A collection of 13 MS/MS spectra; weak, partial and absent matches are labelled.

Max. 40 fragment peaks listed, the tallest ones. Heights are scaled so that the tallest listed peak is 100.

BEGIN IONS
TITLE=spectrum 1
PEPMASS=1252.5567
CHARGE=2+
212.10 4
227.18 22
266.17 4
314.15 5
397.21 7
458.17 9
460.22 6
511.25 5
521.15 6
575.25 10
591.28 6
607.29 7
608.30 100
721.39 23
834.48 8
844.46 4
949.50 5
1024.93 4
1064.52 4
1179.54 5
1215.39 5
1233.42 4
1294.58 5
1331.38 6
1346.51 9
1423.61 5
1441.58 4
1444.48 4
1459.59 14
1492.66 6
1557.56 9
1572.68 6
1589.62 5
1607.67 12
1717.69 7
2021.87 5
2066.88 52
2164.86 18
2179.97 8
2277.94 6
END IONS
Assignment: ILLPSFQDS(+79.97)EDDDDILPNMDK(+4.03)
Confidence: strong
Mass error: -1.1 ppm; Organism: Homo sapiens
Fragment matches:
212.10: internal PN
227.18: b2
266.17: y2
397.21: y3
458.17: internal PNMD
460.22: internal PSFQ
511.25: y4
575.25: internal PSFQD
591.28: y5-NH3
608.30: y5
721.39: y6
834.48: y7
949.50: y8
1064.52: y9
1179.54: y10
1294.58: y11
1423.61: y12
1492.66: y13-H3PO4
1572.68: b14-H3PO4
1607.67: y14-H3PO4
2066.88: y18-H3PO4
2164.86: y18
2179.97: y19-H3PO4
2277.94: y19

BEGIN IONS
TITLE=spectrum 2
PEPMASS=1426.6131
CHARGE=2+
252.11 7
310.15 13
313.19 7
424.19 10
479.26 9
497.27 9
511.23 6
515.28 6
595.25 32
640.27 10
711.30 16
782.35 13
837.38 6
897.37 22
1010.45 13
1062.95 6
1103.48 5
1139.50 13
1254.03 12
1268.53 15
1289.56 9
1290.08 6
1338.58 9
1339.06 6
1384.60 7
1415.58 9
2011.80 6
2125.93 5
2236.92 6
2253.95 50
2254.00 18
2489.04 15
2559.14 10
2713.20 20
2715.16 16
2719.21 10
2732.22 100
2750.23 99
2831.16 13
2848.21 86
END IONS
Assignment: TAHNSEAADLEESFNEHELEPSS(+79.97)PK(+4.03)
Confidence: weak
Not ruled out: TAHNSEAADLEESFNEHELEPS(+79.97)SPK(+4.03) - weak
Organism: Homo sapiens
Fragment matches for the first candidate:
310.15: b3
424.19: b4
511.23: b5
640.27: b6
711.30: b7
782.35: b8
897.37: b9
1010.45: b10
1062.95: b19(2+)
1139.50: b11
1254.03: b23-H3PO4(2+)
1268.53: b12
2011.80: b18
2236.92: b20-NH3
2253.95: b20

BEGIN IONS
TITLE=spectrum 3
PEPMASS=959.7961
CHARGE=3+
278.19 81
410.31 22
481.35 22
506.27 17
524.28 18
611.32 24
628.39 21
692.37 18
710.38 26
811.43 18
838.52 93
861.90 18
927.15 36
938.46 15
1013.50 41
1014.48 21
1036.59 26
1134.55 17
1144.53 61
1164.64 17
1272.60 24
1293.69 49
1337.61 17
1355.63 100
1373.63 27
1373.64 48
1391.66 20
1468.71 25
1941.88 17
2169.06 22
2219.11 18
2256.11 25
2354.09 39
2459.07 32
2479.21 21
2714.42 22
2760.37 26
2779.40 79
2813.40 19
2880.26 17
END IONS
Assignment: SVISHSVTSDMQTIEQES(+79.97)PIM(+15.99)AK(+4.03)PR(+6.02)
Confidence: very strong
Mass error: -1.0 ppm; Organism: Homo sapiens
Fragment matches:
278.19: y2
410.31: y3
481.35: y4
506.27: b5-H2O
524.28: b5
611.32: b6
628.39: y5
692.37: b7-H2O
710.38: b7
811.43: b8
838.52: y7
927.15: prec-H3PO4(3+)
938.46: prec-CH4SO(3+)
1013.50: b10
1036.59: y9-H3PO4
1144.53: b11
1164.64: y10-H3PO4
1272.60: b12
1293.69: y11-H3PO4
1355.63: b13-H2O
1373.64: b13
1391.66: y11
1468.71: b14-H2O
1941.88: b18-H3PO4
2256.11: y20-H3PO4
2354.09: y20

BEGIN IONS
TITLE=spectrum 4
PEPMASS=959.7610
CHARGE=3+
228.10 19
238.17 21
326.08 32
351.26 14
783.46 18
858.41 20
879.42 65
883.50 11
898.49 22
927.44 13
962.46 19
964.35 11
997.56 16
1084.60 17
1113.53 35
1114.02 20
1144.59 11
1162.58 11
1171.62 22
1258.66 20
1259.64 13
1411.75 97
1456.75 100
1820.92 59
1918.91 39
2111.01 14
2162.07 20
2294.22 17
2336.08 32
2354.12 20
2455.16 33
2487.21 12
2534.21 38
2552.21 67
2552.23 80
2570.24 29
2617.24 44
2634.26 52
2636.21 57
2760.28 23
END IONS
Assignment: S(+79.97)GTPTQDEM(+15.99)MDK(+4.03)PTSSSVDTMSLLSK(+4.03)
Confidence: very weak
Not ruled out: S(+79.97)GTPTQDEMM(+15.99)DK(+4.03)PTSSSVDTMSLLSK(+4.03) - very weak; SGT(+79.97)PTQDEM(+15.99)MDK(+4.03)PTSSSVDTMSLLSK(+4.03) - very weak
Organism: Homo sapiens
Fragment matches for the first candidate:
228.10: b3-H3PO4
238.17: y2
326.08: b3
351.26: y3
783.46: y7
898.49: y8
997.56: y9
1113.53: y20(2+)
1171.62: y11
1258.66: y12
1456.75: y14
2111.01: y19
2336.08: y21-H2O
2354.12: y21
2455.16: y22
2534.21: y23-H2O
2552.21: y23
2636.21: y24-NH3

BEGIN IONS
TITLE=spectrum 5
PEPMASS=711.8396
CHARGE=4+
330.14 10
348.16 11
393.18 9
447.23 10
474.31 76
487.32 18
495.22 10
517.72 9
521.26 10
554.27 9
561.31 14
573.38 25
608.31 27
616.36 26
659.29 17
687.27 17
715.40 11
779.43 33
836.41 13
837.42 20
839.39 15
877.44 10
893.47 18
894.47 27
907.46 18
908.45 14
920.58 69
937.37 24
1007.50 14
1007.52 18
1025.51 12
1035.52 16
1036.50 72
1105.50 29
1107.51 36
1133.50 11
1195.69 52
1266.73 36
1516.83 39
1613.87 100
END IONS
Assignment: ISYT(+79.97)PPES(+79.97)PVPSYASSTPLHVPVPR(+6.02)
Confidence: moderate
Not ruled out: IS(+79.97)YTPPES(+79.97)PVPSYASSTPLHVPVPR(+6.02) - very weak
Organism: Homo sapiens
Fragment matches for the first candidate:
330.14: internal PSY-H2O
348.16: internal PSY
447.23: b4-H3PO4
474.31: y4
573.38: y5
687.27: internal PPES(+79.97)PV
715.40: y13(2+)
920.58: y8
937.37: b8-H3PO4
1133.50: b10-H3PO4
1195.69: y11
1266.73: y12
1516.83: y14
1613.87: y15

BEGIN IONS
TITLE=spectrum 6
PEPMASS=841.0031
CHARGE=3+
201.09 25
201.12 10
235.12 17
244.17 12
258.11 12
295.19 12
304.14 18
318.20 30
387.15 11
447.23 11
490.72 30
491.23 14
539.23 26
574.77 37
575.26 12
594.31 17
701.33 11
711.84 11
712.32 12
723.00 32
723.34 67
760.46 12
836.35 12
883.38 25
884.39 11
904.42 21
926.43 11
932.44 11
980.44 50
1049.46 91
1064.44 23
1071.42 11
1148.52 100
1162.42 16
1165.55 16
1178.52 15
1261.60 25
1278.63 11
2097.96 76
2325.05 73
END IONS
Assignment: SAS(+79.97)PHDVDLC(+57.02)LVS(+79.97)PC(+57.02)EFEHR(+6.02)
Confidence: moderate
Not ruled out: S(+79.97)ASPHDVDLC(+57.02)LVS(+79.97)PC(+57.02)EFEHR(+6.02) - very weak
Organism: Homo sapiens
Fragment matches for the first candidate:
235.12: internal PH
318.20: y2
447.23: y3
490.72: y7(2+)
574.77: y9-H3PO4(2+)
594.31: y4
723.34: y5
883.38: y6
904.42: b9-H3PO4
932.44: y15-H3PO4(2+)
980.44: y7
1049.46: y8-H3PO4
1064.44: b10-H3PO4
1148.52: y9-H3PO4
1162.42: b10
1261.60: y10-H3PO4
2097.96: y17-H3PO4

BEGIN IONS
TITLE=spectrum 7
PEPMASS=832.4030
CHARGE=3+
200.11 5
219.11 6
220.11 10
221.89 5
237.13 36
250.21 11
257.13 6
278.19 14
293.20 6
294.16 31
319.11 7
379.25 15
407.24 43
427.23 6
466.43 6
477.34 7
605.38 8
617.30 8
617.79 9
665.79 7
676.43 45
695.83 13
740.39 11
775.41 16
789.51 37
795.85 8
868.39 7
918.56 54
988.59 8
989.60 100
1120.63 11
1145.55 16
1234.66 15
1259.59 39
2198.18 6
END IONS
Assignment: VHGLPTTS(+79.97)PSGM(+15.99)NMAELAQQVVK(+4.03)
Confidence: moderate
Not ruled out: VHGLPTT(+79.97)SPSGM(+15.99)NMAELAQQVVK(+4.03) - very weak; VHGLPT(+79.97)TSPSGM(+15.99)NMAELAQQVVK(+4.03) - very weak; VHGLPTTSPS(+79.97)GM(+15.99)NMAELAQQVVK(+4.03) - very weak
Organism: Homo sapiens
Fragment matches for the first candidate:
237.13: b2
250.21: y2
257.13: internal QQ
294.16: b3
319.11: internal GM(+15.99)N
379.25: a4
407.24: b4
427.23: internal AQQV
477.34: y4
605.38: y5
676.43: y6
775.41: b8-H3PO4
789.51: y7
918.56: y8
989.60: y9
1120.63: y10

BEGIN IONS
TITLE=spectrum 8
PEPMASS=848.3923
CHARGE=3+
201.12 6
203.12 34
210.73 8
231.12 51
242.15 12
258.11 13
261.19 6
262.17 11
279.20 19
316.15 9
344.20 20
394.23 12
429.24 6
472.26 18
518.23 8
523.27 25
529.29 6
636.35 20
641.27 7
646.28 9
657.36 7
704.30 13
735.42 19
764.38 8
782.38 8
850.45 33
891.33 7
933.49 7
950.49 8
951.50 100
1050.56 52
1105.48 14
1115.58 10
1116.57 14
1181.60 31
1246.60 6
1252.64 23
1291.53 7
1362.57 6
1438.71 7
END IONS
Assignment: MVIQGPSS(+79.97)PQGEAMVTDVLEDQK(+4.03)
Confidence: moderate
Not ruled out: MVIQGPS(+79.97)SPQGEAMVTDVLEDQK(+4.03) - very weak
Organism: Homo sapiens
Fragment matches for the first candidate:
201.12: internal VT
203.12: a2
231.12: b2
242.15: internal IQ
258.11: internal GEA
261.19: y2-H2O
262.17: y2-NH3
279.20: y2
316.15: internal VTD
344.20: b3
394.23: y3
429.24: internal TDVL
472.26: b4
523.27: y4
529.29: b5
636.35: y5
735.42: y6
782.38: b8-H3PO4
850.45: y7
933.49: y8-H2O
951.50: y8
1050.56: y9
1105.48: b10
1181.60: y10
1252.64: y11
1362.57: b13
1438.71: y13

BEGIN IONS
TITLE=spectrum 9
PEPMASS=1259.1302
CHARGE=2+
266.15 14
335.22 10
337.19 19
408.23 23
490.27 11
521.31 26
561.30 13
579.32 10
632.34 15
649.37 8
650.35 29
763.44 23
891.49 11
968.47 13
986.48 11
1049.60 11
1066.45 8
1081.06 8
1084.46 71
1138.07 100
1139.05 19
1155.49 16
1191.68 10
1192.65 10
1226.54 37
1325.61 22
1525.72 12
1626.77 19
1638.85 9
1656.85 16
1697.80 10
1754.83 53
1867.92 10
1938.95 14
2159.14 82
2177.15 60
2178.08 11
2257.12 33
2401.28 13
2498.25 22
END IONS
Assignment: ELPPAAAIGATSLVAAPHSSSSS(+79.97)PSK(+4.03)
Confidence: very weak
Not ruled out: ELPPAAAIGATSLVAAPHS(+79.97)SSSSPSK(+4.03) - very weak; ELPPAAAIGATSLVAAPHSSS(+79.97)SSPSK(+4.03) - very weak; ELPPAAAIGATSLVAAPHSSSS(+79.97)SPSK(+4.03) - very weak
Fragment matches for the first candidate:
266.15: internal PPA
335.22: y3
337.19: internal PPAA
408.23: internal PPAAA
490.27: b5-H2O
521.31: internal PPAAAI
561.30: b6-H2O
579.32: b6
632.34: b7-H2O
650.35: b7
763.44: b8
891.49: b10
986.48: y10-H3PO4
1066.45: y10-H2O
1084.46: y10
1138.07: y24(2+)
1155.49: y11
1192.65: b13
1226.54: y12
1325.61: y13
1525.72: y15
1626.77: y16
1656.85: y18-H3PO4
1697.80: y17
1754.83: y18
1867.92: y19
1938.95: y20
2177.15: y24-H3PO4
2178.08: y23
2257.12: y24-H2O

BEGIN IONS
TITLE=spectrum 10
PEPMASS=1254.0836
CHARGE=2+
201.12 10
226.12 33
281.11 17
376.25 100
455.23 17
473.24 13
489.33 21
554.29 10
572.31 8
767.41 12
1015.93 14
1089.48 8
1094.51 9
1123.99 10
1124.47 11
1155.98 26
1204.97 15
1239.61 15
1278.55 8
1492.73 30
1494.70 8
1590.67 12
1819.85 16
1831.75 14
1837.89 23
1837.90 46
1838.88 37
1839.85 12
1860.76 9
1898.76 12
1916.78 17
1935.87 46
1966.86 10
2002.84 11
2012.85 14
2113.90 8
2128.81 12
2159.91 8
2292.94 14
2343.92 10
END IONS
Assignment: GVSASAVPFTPSS(+79.97)PLLSC(+57.02)SQEGSR(+6.02)
Confidence: weak
Not ruled out: GVSASAVPFTPS(+79.97)SPLLSC(+57.02)SQEGSR(+6.02) - very weak; GVSASAVPFTPSSPLLSC(+57.02)SQEGS(+79.97)R(+6.02) - very weak
Fragment matches for the first candidate:
226.12: b3-H2O
455.23: b6-H2O
473.24: b6
554.29: b7-H2O
572.31: b7
1239.61: y11
1492.73: y14-H3PO4
1837.89: y17-H3PO4
1838.88: y17-H3PO4 M+1
1935.87: y17

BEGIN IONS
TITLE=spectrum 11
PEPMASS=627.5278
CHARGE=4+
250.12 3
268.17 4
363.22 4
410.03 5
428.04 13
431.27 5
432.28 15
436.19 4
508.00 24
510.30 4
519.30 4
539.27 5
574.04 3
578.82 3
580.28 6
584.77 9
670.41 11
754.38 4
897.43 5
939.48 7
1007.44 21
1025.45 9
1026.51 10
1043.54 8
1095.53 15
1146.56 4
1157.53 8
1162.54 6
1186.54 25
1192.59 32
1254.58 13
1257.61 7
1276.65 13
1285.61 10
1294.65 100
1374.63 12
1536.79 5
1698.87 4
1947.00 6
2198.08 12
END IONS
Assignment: R(+6.02)LPQDHADSC(+57.02)VVS(+79.97)SDDEELSR(+6.02)
Confidence: weak
Not ruled out: R(+6.02)LPQDHADSC(+57.02)VVSS(+79.97)DDEELSR(+6.02) - weak
Organism: Homo sapiens
Fragment matches for the first candidate:
268.17: y2
510.30: y4
584.77: b10-H2O(2+)
939.48: b8
1025.45: y9-H3PO4
1026.51: b9
1186.54: b10
1257.61: a11
1285.61: b11

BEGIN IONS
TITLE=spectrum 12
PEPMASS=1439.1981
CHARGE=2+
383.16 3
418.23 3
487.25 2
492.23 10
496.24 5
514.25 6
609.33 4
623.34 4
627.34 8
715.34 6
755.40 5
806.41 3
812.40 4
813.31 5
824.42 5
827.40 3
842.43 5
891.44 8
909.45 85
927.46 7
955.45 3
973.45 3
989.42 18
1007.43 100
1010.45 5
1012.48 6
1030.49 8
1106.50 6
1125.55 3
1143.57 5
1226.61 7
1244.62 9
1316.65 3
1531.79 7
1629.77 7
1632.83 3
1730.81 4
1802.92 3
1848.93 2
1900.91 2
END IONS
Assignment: EAEALLQSMGLTPESPIVPPPMS(+79.97)PSSK(+4.03)
Confidence: weak
Not ruled out: EAEALLQSMGLTPESPIVPPPMSPSS(+79.97)K(+4.03) - very weak; EAEALLQSMGLTPESPIVPPPMSPS(+79.97)SK(+4.03) - very weak; EAEALLQSMGLTPES(+79.97)PIVPPPMSPSSK(+4.03) - very weak
Organism: Homo sapiens
Fragment matches for the first candidate:
383.16: b4-H2O
496.24: b5-H2O
514.25: b5
609.33: b6-H2O
623.34: internal PESPIV
627.34: b6
755.40: b7
824.42: b8-H2O
842.43: b8
955.45: b9-H2O
1012.48: b10-H2O
1030.49: b10
1125.55: b11-H2O
1143.57: b11
1226.61: b12-H2O
1244.62: b12
1848.93: b18-H2O

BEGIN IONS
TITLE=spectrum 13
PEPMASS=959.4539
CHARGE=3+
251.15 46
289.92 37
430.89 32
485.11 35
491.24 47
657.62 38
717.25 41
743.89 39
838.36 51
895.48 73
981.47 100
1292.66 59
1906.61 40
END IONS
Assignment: AGSNEDPILAPSGT(+79.97)PPPTIPPDETFGGR(+6.02)
Confidence: very weak
Not ruled out: AGS(+79.97)NEDPILAPSGTPPPTIPPDETFGGR(+6.02) - very weak; AGSNEDPILAPS(+79.97)GTPPPTIPPDETFGGR(+6.02) - very weak
Fragment matches for the first candidate:
491.24: y9(2+)
743.89: y14(2+)
981.47: y9
1292.66: y12

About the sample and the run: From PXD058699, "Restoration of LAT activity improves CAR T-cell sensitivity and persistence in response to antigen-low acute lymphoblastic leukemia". The sample material stems from Homo sapiens. Cleaved with trypsin. MS used: Q Exactive HF-X. Charge deconvolution was applied to those fragments whose charge was readable.